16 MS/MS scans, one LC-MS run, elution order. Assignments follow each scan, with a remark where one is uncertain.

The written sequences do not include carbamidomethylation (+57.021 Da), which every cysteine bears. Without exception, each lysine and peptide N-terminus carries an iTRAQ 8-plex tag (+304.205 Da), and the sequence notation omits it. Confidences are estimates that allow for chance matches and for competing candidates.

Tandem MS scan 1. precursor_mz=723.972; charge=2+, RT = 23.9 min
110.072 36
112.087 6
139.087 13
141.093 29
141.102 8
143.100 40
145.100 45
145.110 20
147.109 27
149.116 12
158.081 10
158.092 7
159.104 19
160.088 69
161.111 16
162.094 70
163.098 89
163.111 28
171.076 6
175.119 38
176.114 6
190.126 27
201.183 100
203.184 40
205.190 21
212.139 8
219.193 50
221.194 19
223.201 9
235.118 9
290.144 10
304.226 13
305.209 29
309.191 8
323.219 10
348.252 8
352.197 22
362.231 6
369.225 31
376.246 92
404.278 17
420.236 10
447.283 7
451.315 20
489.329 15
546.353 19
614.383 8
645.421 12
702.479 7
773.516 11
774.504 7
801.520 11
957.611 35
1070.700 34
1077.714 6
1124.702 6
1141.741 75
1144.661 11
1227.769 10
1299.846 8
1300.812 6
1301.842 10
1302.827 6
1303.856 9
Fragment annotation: b1 at 376.25; y1 at 175.12; y6 at 957.61; y7 at 1070.70; y3 at 369.23; intact tag at 305.21; y3-NH3 at 352.20; b3 at 546.35; b2 at 489.33; b4 at 645.42; y4 at 801.52; a1 at 348.25; y1-NH3 at 158.09; int(IGVK) at 702.48; R-NH3 immonium at 112.09; b5 at 1077.71
Likeliest peptide: AIGVKPPR as its M+1 isotope
Certainty: almost certain
PTMs: only the fixed ones | Species: Homo sapiens

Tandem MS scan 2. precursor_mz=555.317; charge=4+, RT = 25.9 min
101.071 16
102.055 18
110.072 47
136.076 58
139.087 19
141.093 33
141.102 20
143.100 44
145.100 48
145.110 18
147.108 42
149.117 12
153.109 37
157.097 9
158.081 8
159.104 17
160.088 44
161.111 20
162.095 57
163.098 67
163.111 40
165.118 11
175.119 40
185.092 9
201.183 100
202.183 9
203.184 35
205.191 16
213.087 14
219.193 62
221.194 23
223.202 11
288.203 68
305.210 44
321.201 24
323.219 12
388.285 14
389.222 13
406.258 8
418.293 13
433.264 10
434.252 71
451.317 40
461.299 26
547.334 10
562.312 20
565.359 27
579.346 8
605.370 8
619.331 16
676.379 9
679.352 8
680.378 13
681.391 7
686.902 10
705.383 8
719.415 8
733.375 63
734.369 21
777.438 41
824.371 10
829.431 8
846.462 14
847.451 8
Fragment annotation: b1 at 434.25; b4 at 733.38; Y immonium at 136.08; intact tag at 305.21; y4 at 777.44; y1 at 451.32; y2 at 565.36; b2 at 562.31; E immonium at 102.06; b3 at 619.33; Q immonium at 101.07; b5 at 846.46; y3 at 680.38; y4^2 at 389.22; y6^2 at 686.90; a4 at 705.38; b5-NH3 at 829.43; a1 at 406.26; y5^2 at 605.37
Likeliest peptide: EQGNIYKPN[Deamidated]NK
Certainty: highly likely
Other possibilities: EQGNIYKPNN[Deamidated]K [less likely]
PTMs: deamidation on N9 | Species: Homo sapiens

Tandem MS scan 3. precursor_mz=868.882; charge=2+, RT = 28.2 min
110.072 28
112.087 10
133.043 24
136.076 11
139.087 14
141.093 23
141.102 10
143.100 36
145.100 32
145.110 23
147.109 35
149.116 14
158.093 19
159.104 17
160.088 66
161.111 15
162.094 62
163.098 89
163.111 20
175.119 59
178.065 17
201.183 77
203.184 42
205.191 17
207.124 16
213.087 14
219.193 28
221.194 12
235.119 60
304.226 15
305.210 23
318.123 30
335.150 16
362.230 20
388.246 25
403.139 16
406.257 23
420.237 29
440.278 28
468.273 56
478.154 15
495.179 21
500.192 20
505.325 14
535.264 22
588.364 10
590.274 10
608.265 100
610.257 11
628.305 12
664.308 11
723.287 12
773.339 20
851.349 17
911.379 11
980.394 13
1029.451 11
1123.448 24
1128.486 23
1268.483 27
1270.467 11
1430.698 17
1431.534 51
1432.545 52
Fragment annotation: y4 at 608.27; y1 at 175.12; b1 at 468.27; y2-NH3 at 318.12; a1 at 440.28; y9 at 1268.48; C(cam) immonium at 133.04; b6 at 1128.49; intact tag at 305.21; y3 at 495.18; y1-NH3 at 158.09; y6 at 851.35; y2 at 335.15; y3-NH3 at 478.15; y7 at 980.39; y5 at 723.29; b2 at 628.31; Y immonium at 136.08; R-NH3 immonium at 112.09
Likeliest peptide: YCQEQDLCCR as its M+1 isotope
Certainty: almost certain
PTMs: only the fixed ones | Species: Homo sapiens

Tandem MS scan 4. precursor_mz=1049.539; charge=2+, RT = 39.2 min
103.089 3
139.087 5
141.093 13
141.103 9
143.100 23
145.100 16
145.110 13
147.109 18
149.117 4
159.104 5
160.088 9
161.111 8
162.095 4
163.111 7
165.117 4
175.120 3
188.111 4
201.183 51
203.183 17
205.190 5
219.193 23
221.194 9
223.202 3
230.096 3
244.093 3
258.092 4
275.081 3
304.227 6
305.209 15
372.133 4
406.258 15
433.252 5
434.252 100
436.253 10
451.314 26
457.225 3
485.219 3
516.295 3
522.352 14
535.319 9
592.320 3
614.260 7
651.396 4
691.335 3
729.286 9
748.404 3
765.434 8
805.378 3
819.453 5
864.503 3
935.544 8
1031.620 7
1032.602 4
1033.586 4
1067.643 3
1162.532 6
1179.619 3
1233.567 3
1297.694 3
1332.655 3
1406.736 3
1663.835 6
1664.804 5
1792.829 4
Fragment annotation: b1 at 434.25; y1 at 451.31; a1 at 406.26; intact tag at 305.21; y2 at 522.35; y6 at 935.54; y4 at 765.43; int(PCGGLE) at 614.26; y13 at 1663.84; b8 at 1162.53; int(PCGG) at 372.13; y3 at 651.40; y5 at 864.50; y8 at 1179.62; b9 at 1233.57; b10 at 1332.66; b5 at 805.38; y11 at 1406.74; b3 at 691.34; int(CGG) at 275.08; y4-NH3 at 748.40; int(PCGGL) at 485.22
Likeliest peptide: EPCGGLEDAVNEAK as its M+1 isotope
Certainty: almost certain
PTMs: only the fixed ones | Species: Homo sapiens

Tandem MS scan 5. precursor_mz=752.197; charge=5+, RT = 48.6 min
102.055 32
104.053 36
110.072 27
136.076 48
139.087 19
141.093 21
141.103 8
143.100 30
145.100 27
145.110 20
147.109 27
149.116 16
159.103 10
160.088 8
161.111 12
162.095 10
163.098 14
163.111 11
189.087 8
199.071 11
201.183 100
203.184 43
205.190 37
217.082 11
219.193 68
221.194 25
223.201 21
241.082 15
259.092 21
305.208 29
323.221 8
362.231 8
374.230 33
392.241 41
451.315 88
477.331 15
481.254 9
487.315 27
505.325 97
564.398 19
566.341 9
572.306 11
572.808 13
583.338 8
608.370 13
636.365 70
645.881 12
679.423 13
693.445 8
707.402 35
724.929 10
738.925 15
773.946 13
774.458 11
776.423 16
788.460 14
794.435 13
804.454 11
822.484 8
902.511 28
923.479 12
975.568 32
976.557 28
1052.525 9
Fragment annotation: b2 at 505.33; y1 at 451.32; b3 at 636.37; Y immonium at 136.08; b1 at 392.24; M immonium at 104.05; b4 at 707.40; E immonium at 102.06; intact tag at 305.21; b2-H2O at 487.32; y2 at 564.40; b5-H2O at 776.42; a2 at 477.33; y7^2 at 773.95; a3 at 608.37; b5 at 794.44; b6 at 923.48; y12^3 at 804.45; b7 at 1052.53; y4 at 822.48; y3 at 693.45
Likeliest peptide: SLMASEEEYSTKEDKYEEEIK as its M+2 isotope
Certainty: almost certain
PTMs: only the fixed ones

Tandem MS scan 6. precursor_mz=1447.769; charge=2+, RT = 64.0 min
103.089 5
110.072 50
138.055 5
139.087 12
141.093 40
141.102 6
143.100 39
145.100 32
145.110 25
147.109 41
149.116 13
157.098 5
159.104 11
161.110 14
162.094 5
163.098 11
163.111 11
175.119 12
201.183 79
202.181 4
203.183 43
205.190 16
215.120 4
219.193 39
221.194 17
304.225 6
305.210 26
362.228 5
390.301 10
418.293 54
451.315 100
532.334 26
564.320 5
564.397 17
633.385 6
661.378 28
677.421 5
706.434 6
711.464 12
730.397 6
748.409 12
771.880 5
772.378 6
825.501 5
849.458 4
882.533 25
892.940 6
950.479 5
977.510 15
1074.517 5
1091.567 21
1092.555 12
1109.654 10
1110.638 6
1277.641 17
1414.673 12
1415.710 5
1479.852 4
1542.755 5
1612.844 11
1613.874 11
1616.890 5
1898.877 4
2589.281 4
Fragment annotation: y1 at 451.32; b1 at 418.29; H immonium at 110.07; b3 at 661.38; intact tag at 305.21; b2 at 532.33; y5 at 882.53; b7 at 1091.57; y2 at 564.40; b8 at 1277.64; b6 at 977.51; b9 at 1414.67; y3 at 711.46; b4 at 748.41; y7 at 1109.65; a1 at 390.30; b10^2 iso1 at 772.38; b12^2 at 892.94; a3 at 633.39; b4-H2O at 730.40; b10^2 at 771.88; y4 at 825.50; b10 at 1542.76; b7-NH3 at 1074.52; y11 at 1616.89; b5 at 849.46; y10 at 1479.85
Likeliest peptide: INESTQNWHQLENIGNFIK as its M+1 isotope
Certainty: almost certain
PTMs: only the fixed ones | Species: Homo sapiens

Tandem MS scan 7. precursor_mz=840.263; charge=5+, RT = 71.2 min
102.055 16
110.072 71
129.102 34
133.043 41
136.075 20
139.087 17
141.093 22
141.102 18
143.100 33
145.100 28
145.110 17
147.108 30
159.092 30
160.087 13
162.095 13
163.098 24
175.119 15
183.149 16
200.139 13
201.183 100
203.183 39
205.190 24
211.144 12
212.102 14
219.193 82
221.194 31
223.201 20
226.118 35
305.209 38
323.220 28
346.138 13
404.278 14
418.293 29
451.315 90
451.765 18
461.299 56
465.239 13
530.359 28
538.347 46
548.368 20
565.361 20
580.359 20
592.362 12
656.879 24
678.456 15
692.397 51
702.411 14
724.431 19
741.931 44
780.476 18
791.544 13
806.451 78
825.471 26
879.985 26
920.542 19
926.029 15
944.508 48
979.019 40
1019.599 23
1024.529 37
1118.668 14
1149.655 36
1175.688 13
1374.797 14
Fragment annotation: y1 at 451.32; b13^2 at 806.45; H immonium at 110.07; b11^2 at 692.40; b15^2 at 944.51; y2 at 538.35; b12^2 at 741.93; C(cam) immonium at 133.04; b16^2 at 1024.53; y7 at 1149.66; W immonium at 159.09; y4 at 825.47; b14^2 at 879.99; b10^2 at 656.88; b7 at 1019.60; b6 at 920.54; y3 at 724.43; E immonium at 102.06; y11^2 at 926.03; b8 at 1118.67; b4-H2O at 702.41; b9 at 1175.69; b3 at 592.36
Likeliest peptide: TSVQTVVVGHAVEFECLALGDPKPQVTWSK as its M+2 isotope
Certainty: almost certain
PTMs: only the fixed ones | Species: Homo sapiens

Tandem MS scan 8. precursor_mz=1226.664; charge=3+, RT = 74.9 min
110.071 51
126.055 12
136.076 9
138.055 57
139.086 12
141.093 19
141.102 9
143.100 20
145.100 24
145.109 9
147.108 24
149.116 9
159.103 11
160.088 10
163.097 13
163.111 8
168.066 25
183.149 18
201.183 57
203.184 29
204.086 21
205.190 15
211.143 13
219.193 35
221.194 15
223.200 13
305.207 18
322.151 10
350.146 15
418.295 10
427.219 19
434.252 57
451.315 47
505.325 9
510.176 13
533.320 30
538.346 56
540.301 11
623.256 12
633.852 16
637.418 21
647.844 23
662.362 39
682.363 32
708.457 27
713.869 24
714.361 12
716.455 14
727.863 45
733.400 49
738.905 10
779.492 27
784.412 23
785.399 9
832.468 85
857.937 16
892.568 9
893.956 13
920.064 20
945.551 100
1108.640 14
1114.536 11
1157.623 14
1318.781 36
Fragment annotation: b6 at 945.55; b5 at 832.47; b1 at 434.25; y2 at 538.35; H immonium at 110.07; b4 at 733.40; y1 at 451.32; b10^2 at 727.86; b3 at 662.36; y10 at 1318.78; b2 at 533.32; y4 at 708.46; y5 at 779.49; b9^2 at 647.84; b11^2 at 784.41; y3 at 637.42; int(PISE) at 427.22; int(IP-CO) at 183.15; b12^2 at 857.94; int(PDH) at 350.15; b8 at 1157.62; y8 at 1108.64; int(IP) at 211.14; int(PDHC) at 510.18; int(PDHCI) at 623.26; b18-H2O^2 at 1114.54; int(PISEI) at 540.30; a2 at 505.33; y6 at 892.57
Likeliest peptide: EVEAVIPDHCIFASNTSALPISEIAAVSK as its M+1 isotope
Certainty: highly likely
PTMs: only the fixed ones | Species: Homo sapiens

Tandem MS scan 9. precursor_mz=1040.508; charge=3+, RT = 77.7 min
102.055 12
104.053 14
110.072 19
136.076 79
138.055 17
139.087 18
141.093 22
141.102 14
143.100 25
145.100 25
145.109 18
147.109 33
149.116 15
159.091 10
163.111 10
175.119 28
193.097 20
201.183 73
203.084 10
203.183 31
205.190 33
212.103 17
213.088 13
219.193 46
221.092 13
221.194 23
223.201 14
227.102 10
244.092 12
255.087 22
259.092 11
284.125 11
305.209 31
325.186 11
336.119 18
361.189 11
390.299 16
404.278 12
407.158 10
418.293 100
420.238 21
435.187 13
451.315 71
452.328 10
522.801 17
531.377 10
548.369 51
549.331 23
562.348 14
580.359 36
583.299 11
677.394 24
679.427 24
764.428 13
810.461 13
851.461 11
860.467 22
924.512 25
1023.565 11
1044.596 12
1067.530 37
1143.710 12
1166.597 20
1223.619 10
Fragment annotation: b1 at 418.29; Y immonium at 136.08; y1 at 451.32; b7 at 1067.53; y2 at 580.36; intact tag at 305.21; y5 at 924.51; y3 at 679.43; b3 at 677.39; b2 at 549.33; b8 at 1166.60; int(GYD) at 336.12; a1 at 390.30; y2-H2O at 562.35; M immonium at 104.05; int(VGYD) at 435.19; y4 at 810.46; b4 at 764.43; int(AGD) at 244.09; E immonium at 102.06; y6 at 1023.57; b5 at 851.46; b9 at 1223.62
Likeliest peptide: IMQSSSEVGYDAMAGDFVNMVEK as its M+3 isotope
Certainty: almost certain
PTMs: only the fixed ones | Species: Homo sapiens

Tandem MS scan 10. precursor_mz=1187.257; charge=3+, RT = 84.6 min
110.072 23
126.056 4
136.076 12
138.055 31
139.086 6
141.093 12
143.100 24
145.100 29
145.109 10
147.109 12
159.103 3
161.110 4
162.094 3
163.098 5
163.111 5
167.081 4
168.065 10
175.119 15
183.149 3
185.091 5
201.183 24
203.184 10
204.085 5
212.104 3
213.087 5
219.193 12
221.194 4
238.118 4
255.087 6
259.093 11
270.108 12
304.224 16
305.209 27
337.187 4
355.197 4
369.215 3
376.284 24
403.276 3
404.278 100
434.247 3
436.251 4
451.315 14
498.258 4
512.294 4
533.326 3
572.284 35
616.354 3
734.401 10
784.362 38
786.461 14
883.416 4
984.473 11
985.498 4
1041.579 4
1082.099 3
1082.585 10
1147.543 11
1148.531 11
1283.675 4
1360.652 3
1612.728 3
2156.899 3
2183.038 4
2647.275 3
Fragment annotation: b1 at 404.28; y6 at 784.36; y4 at 572.28; intact tag at 305.21; a1 at 376.28; H immonium at 110.07; y1 at 175.12; b5 at 786.46; int(PDG) at 270.11; Y immonium at 136.08; y9 at 1147.54; y8 at 984.47; int(PD) at 213.09; int(PS) at 185.09; int(PS-H2O) at 167.08; y7 at 883.42; b8 at 1041.58; int(GLPS) at 355.20; y11 at 1360.65; b3 at 616.35
Likeliest peptide: VPDGLPSALEQLYMEHNNVYTVPDSYFR as its M+1 isotope
Certainty: about even
Other possibilities: VPDGLPSALEQLYMEHN[Deamidated]NVYTVPDSYFR [less likely]
Species: Homo sapiens

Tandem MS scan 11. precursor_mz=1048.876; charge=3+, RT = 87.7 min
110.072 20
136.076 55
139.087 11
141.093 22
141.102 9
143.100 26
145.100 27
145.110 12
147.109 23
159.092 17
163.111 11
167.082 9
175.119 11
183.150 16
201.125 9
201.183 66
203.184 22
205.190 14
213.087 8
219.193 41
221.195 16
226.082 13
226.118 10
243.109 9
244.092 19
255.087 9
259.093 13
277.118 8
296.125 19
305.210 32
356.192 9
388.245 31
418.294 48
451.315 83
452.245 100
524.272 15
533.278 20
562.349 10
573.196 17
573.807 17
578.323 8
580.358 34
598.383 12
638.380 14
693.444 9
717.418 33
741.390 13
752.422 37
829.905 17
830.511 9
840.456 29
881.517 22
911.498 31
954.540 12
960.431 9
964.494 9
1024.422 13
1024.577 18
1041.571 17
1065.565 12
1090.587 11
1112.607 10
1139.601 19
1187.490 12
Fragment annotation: b1 at 452.25; y1 at 451.32; Y immonium at 136.08; y2 at 580.36; y3 at 717.42; intact tag at 305.21; H immonium at 110.07; int(PCAED) at 573.20; b6 at 1024.42; b7 at 1187.49; y2-H2O at 562.35; int(LNQ) at 356.19; b6-CH4SO at 960.43; y4 at 830.51
Likeliest peptide: M[Oxidation]PCAEDYLSVVLNQLCVLHEK as its M+2 isotope
Certainty: more likely than not
Other possibilities: M[Oxidation]PCAEDYLSVVLN[Deamidated]QLCVLHEK as its M+1 isotope [less likely]
Species: Homo sapiens

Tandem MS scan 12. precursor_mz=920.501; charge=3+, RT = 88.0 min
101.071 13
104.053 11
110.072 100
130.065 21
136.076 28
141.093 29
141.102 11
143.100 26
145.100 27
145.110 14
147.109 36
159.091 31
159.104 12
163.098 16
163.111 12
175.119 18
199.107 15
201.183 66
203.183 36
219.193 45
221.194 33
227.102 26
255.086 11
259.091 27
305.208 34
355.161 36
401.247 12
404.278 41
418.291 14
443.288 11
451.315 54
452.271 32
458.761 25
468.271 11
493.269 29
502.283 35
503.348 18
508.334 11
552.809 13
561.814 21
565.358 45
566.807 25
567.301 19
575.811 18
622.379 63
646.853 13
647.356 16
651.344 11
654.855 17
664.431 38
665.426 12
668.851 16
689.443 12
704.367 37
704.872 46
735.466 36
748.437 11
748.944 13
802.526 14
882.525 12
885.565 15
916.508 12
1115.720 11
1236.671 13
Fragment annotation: H immonium at 110.07; y3 at 622.38; y1 at 451.32; b9^2 iso1 at 704.87; b2 at 565.36; b3 at 664.43; b9^2 at 704.37; y4 at 735.47; int(PEQ) at 355.16; b6^2 at 502.28; intact tag at 305.21; b1 at 452.27; W immonium at 159.09; b6-H2O^2 at 493.27; b7-H2O^2 at 566.81; b5^2 at 458.76; y7-NH3^2 at 561.81; b7^2 at 575.81; b8^2 at 668.85; y8 at 1236.67; Q immonium at 101.07; y5 at 882.53; b4^2 at 401.25; b5 at 916.51
Likeliest peptide: FLVHDSFWALPEQFLGNK as its M+3 isotope
Certainty: highly likely
PTMs: only the fixed ones | Species: Homo sapiens

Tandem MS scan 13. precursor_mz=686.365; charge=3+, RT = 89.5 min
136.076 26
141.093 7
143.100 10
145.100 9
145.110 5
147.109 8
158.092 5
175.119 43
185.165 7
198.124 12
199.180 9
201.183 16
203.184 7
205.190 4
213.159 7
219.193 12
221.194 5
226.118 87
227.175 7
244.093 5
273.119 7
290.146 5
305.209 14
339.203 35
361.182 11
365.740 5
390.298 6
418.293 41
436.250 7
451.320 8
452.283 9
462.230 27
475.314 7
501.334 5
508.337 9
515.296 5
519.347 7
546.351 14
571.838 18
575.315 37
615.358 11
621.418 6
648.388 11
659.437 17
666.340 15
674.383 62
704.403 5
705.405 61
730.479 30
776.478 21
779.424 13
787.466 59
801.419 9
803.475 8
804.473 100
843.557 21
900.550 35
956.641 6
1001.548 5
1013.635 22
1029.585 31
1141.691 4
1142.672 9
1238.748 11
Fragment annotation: y1 at 175.12; b3 at 666.34; b4 at 779.42; y5 at 615.36; y7 at 801.42; b1 at 436.25; y1-NH3 at 158.09; y9 at 1001.55
Likeliest peptide: MTELFQSLADLNNVR as its M+2 isotope
Certainty: more likely than not

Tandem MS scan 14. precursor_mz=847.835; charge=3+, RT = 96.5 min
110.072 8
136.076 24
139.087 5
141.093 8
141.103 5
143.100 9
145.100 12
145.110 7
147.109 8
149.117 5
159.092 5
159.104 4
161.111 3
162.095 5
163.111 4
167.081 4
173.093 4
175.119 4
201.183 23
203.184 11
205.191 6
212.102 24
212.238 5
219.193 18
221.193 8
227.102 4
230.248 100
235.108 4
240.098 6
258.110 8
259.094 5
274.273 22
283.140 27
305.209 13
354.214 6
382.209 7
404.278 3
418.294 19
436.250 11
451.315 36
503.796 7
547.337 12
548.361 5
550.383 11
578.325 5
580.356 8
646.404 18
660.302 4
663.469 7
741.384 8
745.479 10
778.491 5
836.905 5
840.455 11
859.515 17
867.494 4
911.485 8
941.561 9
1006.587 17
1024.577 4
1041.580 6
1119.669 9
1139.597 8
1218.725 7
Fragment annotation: y1 at 451.32; int(PNA) at 283.14; Y immonium at 136.08; b1 at 418.29; b3 at 646.40; b6 at 1006.59; b5 at 859.52; intact tag at 305.21; b2 at 547.34; y2 at 550.38; b4 at 745.48; b7 at 1119.67; y5 at 941.56; int(VPNA) at 382.21; b8 at 1218.73; y3 at 663.47; y4 at 778.49
Likeliest peptide: IEVVNFLVPNAVYDIVK as its M+1 isotope
Certainty: highly likely
PTMs: only the fixed ones | Species: Homo sapiens

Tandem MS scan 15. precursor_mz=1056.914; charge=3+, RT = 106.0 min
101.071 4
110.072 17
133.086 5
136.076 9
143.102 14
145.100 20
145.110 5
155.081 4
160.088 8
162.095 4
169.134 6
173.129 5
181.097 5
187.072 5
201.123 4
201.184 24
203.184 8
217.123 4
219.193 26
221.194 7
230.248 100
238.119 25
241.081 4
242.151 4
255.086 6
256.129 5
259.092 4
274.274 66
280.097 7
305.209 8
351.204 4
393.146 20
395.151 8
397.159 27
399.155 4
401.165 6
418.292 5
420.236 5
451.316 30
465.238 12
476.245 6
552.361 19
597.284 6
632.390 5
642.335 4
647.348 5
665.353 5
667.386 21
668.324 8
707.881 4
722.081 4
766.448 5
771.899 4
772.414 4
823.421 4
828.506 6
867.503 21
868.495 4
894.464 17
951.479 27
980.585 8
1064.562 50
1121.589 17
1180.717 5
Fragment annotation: b8 at 1064.56; y1 at 451.32; b7 at 951.48; int(GPT-H2O) at 238.12; y3 at 667.39; y5 at 867.50; y2 at 552.36; b6 at 894.46; b9 at 1121.59; b1 at 465.24; y6 at 980.59; intact tag at 305.21; y4 at 766.45; int(GPT) at 256.13; b3 at 665.35; b3-H2O at 647.35; b5 at 823.42; Q immonium at 101.07
Likeliest peptide: CTVTGAGIGPTIQIGEETVITVDTK
Certainty: almost certain
PTMs: only the fixed ones | Species: Homo sapiens

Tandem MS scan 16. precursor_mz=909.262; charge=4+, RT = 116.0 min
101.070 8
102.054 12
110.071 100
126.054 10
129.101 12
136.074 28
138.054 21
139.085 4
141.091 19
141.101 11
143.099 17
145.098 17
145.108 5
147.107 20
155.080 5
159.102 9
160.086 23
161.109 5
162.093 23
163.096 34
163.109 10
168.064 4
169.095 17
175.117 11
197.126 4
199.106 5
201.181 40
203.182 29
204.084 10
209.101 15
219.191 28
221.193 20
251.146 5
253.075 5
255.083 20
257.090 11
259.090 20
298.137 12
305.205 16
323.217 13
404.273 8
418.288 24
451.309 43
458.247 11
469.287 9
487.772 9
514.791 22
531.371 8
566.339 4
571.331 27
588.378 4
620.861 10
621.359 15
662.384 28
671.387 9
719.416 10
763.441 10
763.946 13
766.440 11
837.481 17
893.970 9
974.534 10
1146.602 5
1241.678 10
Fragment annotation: H immonium at 110.07; y1 at 451.31; b9-H2O^2 at 662.38; b7^2 at 571.33; b1 at 418.29; b6^2 at 514.79; y5 at 837.48; intact tag at 305.21; y9^2 at 621.36; b11^2 iso1 at 763.95; E immonium at 102.05; int(PAE) at 298.14; b5^2 at 458.25; y4 at 766.44; y6 at 974.53; b11^2 at 763.44; b8^2 at 620.86; y9 at 1241.68; y14^2 at 893.97; b9^2 at 671.39; y6^2 at 487.77; b2 at 531.37; y19^2 at 1146.60; y2 at 566.34
Likeliest peptide: LLSHCLLVTLAAHLPAEFTPAVHASLDK as its M+1 isotope
Certainty: highly likely
PTMs: only the fixed ones | Species: Homo sapiens

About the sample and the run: The analysed material came from Homo sapiens. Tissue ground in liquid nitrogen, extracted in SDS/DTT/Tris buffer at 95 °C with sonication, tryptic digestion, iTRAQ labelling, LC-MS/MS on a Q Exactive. The sample: material: uterosacral ligament connective tissue. Protease used: trypsin. Data acquired on Q Exactive.